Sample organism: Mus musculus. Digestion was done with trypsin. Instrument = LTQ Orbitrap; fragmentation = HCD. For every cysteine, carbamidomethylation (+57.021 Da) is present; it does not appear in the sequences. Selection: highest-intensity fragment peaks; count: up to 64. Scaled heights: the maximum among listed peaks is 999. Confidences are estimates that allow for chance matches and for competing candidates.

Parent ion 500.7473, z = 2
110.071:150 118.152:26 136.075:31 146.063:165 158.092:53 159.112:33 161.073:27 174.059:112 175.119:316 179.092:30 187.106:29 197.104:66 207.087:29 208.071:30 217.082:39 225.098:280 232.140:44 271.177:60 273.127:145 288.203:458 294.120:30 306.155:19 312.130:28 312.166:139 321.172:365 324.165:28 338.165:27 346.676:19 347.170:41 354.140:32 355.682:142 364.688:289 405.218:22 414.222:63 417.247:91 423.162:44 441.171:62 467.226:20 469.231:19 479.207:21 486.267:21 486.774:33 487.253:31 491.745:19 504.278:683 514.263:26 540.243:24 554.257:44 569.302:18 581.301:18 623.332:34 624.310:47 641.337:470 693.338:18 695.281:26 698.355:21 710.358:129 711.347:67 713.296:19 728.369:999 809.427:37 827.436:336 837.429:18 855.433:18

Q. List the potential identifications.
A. (ac)-MVSHSELR (99%)

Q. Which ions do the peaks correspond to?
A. 728.369 [y6], 504.278 [y4], 641.337 [y5], 288.203 [y2], 321.172 [y5^2], 827.436 [y7], 175.119 [y1], 364.688 [y6^2], 225.098 [internal-SH], 146.063 [a1], 110.071 [immonium H], 273.127 [b2], 355.682 [y6-H2O^2], 312.166 [y5-H2O^2], 710.358 [y6-H2O], 174.059 [b1], 417.247 [y3], 711.347 [y6-NH3], 197.104 [internal-SH-CO], 414.222 [y7^2], 441.171 [internal-SHSE], 271.177 [y2-NH3], 158.092 [y1-NH3], 624.310 [y5-NH3], 217.082 [internal-SE], 809.427 [y7-H2O], 623.332 [y5-H2O], 159.112 [internal-VS-CO], 354.140 [internal-HSE], 487.253 [y4-NH3], 294.120 [internal-SHS-H2O], 187.106 [internal-VS], 207.087 [internal-SH-H2O], 312.130 [internal-SHS], 324.165 [internal-VSH], 695.281 [b6-H2O], 405.218 [y7-H2O^2], 486.267 [y4-H2O], 479.207 [b4-H2O], 467.226 [internal-HSEL], 306.155 [internal-VSH-H2O], 491.745 [precursor-H2O^2], 713.296 [b6]

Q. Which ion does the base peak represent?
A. m/z 728.369 is assigned as y6, that is, the last 6 residues (SHSELR), charge 1+.

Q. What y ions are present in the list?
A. y1, y2, y3, y4, y5, y6 and y7.